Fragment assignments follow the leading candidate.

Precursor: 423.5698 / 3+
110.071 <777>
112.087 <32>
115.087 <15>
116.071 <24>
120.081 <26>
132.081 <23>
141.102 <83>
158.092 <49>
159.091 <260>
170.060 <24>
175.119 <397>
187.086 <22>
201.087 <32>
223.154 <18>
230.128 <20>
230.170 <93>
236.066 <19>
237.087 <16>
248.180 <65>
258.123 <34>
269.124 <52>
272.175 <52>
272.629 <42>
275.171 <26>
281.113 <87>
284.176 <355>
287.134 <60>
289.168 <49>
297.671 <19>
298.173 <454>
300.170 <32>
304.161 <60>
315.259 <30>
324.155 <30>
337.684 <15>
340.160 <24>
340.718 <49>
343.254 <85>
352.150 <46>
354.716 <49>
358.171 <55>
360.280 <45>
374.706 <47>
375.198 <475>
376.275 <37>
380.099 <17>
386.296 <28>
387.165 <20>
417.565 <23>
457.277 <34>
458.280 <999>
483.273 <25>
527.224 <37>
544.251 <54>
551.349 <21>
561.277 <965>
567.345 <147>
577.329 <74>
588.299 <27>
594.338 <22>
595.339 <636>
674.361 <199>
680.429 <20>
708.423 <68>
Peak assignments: 175.119 = y(1); 304.161 = y(2); 375.198 = y(3); 561.277 = y(4); 674.361 = y(5); 337.684 = y(5)++; 343.254 = b(1); 458.280 = b(2); 595.339 = b(3); 298.173 = b(3)++; 708.423 = b(4); 354.716 = b(4)++; 483.273 = b(6)++; 158.092 = y(1)-NH3; 287.134 = y(2)-NH3; 358.171 = y(3)-NH3; 544.251 = y(4)-NH3; 272.629 = y(4)-NH3++; 577.329 = b(3)-H2O; 289.168 = b(3)-H2O++; 315.259 = a(1); 567.345 = a(3); 680.429 = a(4); 417.565 = prec-H2O+++; 201.087 = int AE; 230.128 = int WA-CO; 258.123 = int WA; 272.175 = int LW-CO; 300.170 = int LW; 387.165 = int WAE; 110.071 = immonium H; 112.087 = immonium R-NH3; 159.091 = immonium W; 230.170 = whole tag
Candidate sequences:
- [+229.1629]-LDHLWAER (prob. 0.99)
Matched intensity: 83%
Observed mass: 1267.688 Da

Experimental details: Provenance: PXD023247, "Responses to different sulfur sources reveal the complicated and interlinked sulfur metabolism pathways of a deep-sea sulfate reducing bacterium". The sample originates from Oceanidesulfovibrio marinus. Sample conditions: run type: fraction series; strain: CS1; material: cells. Proteins were subjected to digestion with trypsin. Fragmentation was carried out by HCD, with Q Exactive Plus as the instrument.